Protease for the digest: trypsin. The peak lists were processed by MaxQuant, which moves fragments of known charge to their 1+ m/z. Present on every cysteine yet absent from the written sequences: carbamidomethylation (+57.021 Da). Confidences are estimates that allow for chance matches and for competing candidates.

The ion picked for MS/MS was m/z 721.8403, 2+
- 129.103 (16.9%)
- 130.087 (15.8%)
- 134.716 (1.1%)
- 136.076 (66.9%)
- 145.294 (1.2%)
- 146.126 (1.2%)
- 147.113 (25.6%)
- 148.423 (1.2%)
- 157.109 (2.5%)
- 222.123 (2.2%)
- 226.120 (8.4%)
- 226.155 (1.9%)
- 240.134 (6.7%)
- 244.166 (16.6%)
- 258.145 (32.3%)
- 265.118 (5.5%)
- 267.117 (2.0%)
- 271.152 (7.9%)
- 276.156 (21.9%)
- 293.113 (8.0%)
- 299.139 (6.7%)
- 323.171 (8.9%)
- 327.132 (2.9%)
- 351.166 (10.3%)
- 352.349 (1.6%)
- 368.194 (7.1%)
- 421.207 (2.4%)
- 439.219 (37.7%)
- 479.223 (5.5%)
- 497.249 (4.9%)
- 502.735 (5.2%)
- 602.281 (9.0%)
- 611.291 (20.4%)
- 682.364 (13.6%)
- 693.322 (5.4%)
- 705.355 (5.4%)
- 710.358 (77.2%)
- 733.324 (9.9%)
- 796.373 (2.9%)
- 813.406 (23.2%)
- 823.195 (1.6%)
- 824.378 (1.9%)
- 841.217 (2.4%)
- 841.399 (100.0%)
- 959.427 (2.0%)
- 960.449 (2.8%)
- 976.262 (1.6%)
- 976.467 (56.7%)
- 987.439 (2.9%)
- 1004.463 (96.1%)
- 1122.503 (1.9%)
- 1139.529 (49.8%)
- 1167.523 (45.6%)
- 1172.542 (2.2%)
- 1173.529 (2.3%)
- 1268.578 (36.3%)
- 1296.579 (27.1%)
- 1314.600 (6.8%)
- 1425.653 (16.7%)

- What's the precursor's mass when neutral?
  From (m/z − 1.00728) × 2 we get 1441.666 Da.

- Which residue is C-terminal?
  Lysine, symbol K.

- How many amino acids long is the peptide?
  Its length is 11 residues.

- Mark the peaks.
  y1-18 at 129.10, y1-17 at 130.09, imm. Y at 136.08, y1 at 147.11, y2-18 at 258.15, int YE-28 at 265.12, b2 at 271.15, y2 at 276.16, int YE at 293.11, int YY-28 at 299.14, int YY at 327.13, b7^2+ at 421.21, y3 at 439.22, b4 at 497.25, b8^2+ at 502.74, y4 at 602.28, b5 at 611.29, a6 at 682.36, b6 at 710.36, y5 at 733.32, a7 at 813.41, b7-17 at 824.38, b7 at 841.40, a8 at 976.47, b8-17 at 987.44, b8 at 1004.46, a9 at 1139.53, b9 at 1167.52, y9 at 1172.54, a10 at 1268.58, b10 at 1296.58

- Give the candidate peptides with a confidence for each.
  RNPENVMYYEK, 0.99